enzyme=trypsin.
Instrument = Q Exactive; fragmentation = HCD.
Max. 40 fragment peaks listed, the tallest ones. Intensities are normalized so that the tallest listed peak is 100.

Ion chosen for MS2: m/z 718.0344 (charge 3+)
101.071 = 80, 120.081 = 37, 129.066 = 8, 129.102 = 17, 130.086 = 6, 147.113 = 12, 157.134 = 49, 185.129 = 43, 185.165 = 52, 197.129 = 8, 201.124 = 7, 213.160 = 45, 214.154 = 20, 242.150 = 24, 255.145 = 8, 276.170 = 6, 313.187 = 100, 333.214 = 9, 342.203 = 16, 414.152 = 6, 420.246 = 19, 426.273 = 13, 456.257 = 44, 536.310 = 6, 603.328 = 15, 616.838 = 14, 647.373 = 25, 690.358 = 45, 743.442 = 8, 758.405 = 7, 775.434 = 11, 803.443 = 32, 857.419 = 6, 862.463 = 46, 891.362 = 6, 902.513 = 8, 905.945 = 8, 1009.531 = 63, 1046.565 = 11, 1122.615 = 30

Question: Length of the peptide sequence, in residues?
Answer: It has 20 residues.

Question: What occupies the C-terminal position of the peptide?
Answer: R = arginine.

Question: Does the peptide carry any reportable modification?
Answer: Yes. Modification(s): carbamidomethylation on C9.

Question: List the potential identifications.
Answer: {"LVEPPPQGC[Carbamidomethyl]QGSVISFPSPR": "99%"}

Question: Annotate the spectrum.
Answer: 101.071: imm. Q, 120.081: imm. F, 185.165: a2, 213.160: b2, 255.145: y2-NH3, 342.203: b3, 456.257: y4, 536.310: b5, 603.328: y5, 690.358: y6, 803.443: y7, 857.419: y16++, 902.513: y8, 905.945: y17++, 1046.565: y10

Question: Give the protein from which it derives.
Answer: Sialidase-2 (NEU2, Q9Y3R4), residues 264 to 283.

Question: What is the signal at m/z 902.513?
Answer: You are looking at y8 at m/z 902.513, which corresponds to the last 8 residues (VISFPSPR), charge 1+.

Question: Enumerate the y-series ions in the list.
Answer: y4, y5, y6, y7, y8, y10, y16 and y17.